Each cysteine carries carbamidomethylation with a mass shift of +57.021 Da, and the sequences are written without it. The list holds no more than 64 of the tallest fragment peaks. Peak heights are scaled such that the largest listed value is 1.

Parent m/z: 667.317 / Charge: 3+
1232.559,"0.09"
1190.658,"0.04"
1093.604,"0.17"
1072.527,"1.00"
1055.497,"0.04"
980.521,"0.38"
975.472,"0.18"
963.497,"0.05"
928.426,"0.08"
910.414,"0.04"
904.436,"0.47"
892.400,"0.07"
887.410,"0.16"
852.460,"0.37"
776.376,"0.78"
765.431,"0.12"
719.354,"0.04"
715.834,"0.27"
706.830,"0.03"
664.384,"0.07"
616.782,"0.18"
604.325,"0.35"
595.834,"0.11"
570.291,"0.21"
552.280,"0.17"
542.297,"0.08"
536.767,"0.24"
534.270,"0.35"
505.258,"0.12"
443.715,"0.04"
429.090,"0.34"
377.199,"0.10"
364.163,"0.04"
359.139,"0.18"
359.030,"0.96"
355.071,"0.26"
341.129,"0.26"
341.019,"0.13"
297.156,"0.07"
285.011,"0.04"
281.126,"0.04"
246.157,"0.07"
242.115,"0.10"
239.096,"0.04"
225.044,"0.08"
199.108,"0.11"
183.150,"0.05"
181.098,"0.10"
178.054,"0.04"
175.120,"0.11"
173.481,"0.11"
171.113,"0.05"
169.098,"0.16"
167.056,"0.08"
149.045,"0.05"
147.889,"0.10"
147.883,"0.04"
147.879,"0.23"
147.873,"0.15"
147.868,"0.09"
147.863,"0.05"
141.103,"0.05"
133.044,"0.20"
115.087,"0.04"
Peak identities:
imm(C(cam)): 133.044
int PA-CO: 141.103
int PA: 169.098
int GL: 171.113
y1+: 175.120
int PT-H2O: 181.098
int PT: 199.108
int GPS: 242.115
y2+: 246.157
b4-H2O+: 281.126
int PAQ: 297.156
int PTC-H2O: 341.129
int PTC: 359.139
y3+: 377.199
y8-H2O++: 443.715
y4+: 505.258
y10++: 536.767
a7+: 542.297
b7-H2O+: 552.280
b7+: 570.291
y5+: 604.325
y11++: 616.782
y13-H2O++: 706.830
y13++: 715.834
y6+: 719.354
y7+: 776.376
y8-NH3+: 887.410
y8+: 904.436
b10-H2O+: 910.414
b10+: 928.426
y9+: 975.472
y10-NH3+: 1055.497
y10+: 1072.527
y11+: 1232.559
Assignment: GGPSTGLPTCPAQGDVQMAR (0.99)
Mods: only the fixed ones
Intensity explained: 57%
Cleavages seen: 12 of 19
Protein: Pyruvate ferredoxin oxidoreductase, alpha subunit, putative (DVU_1945, Q72AP7)
Neutral mass: 1998.929 Da
Order taken from the database: G1-L7, P8-T9

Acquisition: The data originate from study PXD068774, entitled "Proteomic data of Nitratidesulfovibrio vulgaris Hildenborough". The material is from Nitratidesulfovibrio vulgaris str. Hildenborough. The study examines how the sulfonamide antibiotic sulfamethoxazole (SMX) affects the physiology and proteome of the sulfate-reducing bacterium Nitratidesulfovibrio vulgaris Hildenborough, which transforms SMX anaerobically. Triplicate cultures grown on hydrogen plus acetate with sulfate, with or without 100 µM SMX, and SMX cultures grown with lactate and sulfate were harvested in stationary phase for label-free shotgun proteomics. Enzyme used for proteolysis: trypsin. These are HCD spectra acquired on Orbitrap Fusion.